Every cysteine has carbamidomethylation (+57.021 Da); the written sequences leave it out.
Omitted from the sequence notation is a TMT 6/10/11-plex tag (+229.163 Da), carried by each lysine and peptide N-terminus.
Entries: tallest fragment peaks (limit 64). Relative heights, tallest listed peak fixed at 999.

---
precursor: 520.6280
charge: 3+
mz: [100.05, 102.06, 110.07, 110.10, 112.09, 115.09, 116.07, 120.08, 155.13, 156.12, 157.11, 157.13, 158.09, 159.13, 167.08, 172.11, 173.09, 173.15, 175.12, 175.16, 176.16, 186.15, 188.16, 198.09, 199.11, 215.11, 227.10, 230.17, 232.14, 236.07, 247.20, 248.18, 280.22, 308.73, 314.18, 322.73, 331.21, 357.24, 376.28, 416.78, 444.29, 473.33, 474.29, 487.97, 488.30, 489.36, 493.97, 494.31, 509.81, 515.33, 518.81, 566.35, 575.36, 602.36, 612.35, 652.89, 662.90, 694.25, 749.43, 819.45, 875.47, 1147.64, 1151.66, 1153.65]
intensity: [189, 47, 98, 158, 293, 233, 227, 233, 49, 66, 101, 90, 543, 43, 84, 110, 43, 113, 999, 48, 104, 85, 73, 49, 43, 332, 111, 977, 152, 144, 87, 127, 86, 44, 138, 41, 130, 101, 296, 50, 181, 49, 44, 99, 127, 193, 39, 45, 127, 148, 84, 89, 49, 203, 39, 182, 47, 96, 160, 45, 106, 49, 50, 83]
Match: KGS[Phospho]FSALVGR - 99%
Calculated mass: 1558.8638 Da
Mass error: -1.1 ppm
Matched intensity: 57%
Measured neutral mass: 1558.862 Da
Ion assignments: 112.09 [imm(R-NH3)] | 120.08 [imm(F)] | 157.11 [y1-H2O+] | 158.09 [y1-NH3+] | 175.12 [y1+] | 215.11 [y2-NH3+] | 230.17 [intact tag] | 232.14 [y2+] | 314.18 [y3-NH3+] | 322.73 [b2++] | 331.21 [y3+] | 357.24 [b3-H3PO4++] | 444.29 [y4+] | 474.29 [b5-H3PO4++] | 487.97 [precursor-H3PO4+++] | 488.30 [precursor-H3PO4+++ isotope] | 509.81 [b6-H3PO4++] | 515.33 [y5+] | 566.35 [b7-H3PO4++] | 602.36 [y6+] | 749.43 [y7+] | 875.47 [y9-H3PO4+]

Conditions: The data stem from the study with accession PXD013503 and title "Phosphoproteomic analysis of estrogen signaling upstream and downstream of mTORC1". Species: Homo sapiens. Conditions of this sample: strain: MCF-7; material: cells; mixed conditions: estrogen; estrogen plus rapamycin. Spectra from Q Exactive.